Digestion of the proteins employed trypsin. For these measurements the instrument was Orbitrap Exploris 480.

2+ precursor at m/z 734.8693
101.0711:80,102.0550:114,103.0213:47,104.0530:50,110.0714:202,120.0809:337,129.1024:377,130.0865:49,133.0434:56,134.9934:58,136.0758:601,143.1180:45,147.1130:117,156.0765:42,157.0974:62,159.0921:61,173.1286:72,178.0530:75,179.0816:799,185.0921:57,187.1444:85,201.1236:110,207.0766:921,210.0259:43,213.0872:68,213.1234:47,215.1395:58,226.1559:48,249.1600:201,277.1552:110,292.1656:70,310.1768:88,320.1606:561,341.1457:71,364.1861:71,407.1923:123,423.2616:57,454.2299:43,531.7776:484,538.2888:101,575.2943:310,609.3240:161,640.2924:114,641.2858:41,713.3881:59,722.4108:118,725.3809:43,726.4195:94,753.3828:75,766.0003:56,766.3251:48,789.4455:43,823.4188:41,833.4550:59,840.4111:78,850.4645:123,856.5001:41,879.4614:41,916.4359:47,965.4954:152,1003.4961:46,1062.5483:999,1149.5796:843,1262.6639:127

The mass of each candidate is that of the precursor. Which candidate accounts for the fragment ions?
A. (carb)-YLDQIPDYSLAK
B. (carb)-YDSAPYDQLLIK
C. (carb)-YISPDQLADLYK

Answer: C

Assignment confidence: good, 85%
Annotated peaks:
  101.0711 immonium Q
  129.1024 y1-H2O
  130.0865 y1-NH3
  136.0758 immonium Y
  147.1130 y1
  157.0974 internal SP-CO
  173.1286 internal IS-CO
  179.0816 a1
  185.0921 internal SP
  201.1236 internal IS
  207.0766 b1
  213.0872 internal PD
  249.1600 internal LY-CO
  277.1552 internal LY
  292.1656 a2
  310.1768 y2
  320.1606 b2
  341.1457 internal PDQ
  407.1923 b3
  423.2616 y3
  454.2299 internal PDQL
  531.7776 y9 2+
  538.2888 y4
  575.2943 y10 2+
  609.3240 y5
  640.2924 internal PDQLAD
  722.4108 y6
  850.4645 y7
  965.4954 y8
  1062.5483 y9
  1149.5796 y10
  1262.6639 y11